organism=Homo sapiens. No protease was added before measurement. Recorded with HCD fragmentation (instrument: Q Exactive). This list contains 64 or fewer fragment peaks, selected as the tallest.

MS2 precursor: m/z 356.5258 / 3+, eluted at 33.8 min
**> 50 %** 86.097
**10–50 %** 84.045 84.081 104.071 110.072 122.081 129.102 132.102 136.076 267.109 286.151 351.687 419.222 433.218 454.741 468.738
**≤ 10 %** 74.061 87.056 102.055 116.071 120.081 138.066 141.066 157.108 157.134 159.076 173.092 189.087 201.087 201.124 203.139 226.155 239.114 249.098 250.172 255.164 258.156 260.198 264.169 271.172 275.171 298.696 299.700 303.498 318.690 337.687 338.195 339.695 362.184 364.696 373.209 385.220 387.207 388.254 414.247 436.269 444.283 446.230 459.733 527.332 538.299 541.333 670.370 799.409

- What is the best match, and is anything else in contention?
  HELKGHYAI (strong)

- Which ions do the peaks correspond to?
  immonium E-H2O 84.045 | immonium K-NH3 84.081 | immonium L/I 86.097 | immonium E 102.055 | immonium H 110.072 | y1 132.102 | immonium Y 136.076 | y2 203.139 | a2 239.114 | b2-H2O 249.098 | b2 267.109 | b6++ 351.687 | b3-H2O 362.184 | b7++ 433.218 | LKGH internal 436.269 | b8-H2O++ 459.733 | b8++ 468.738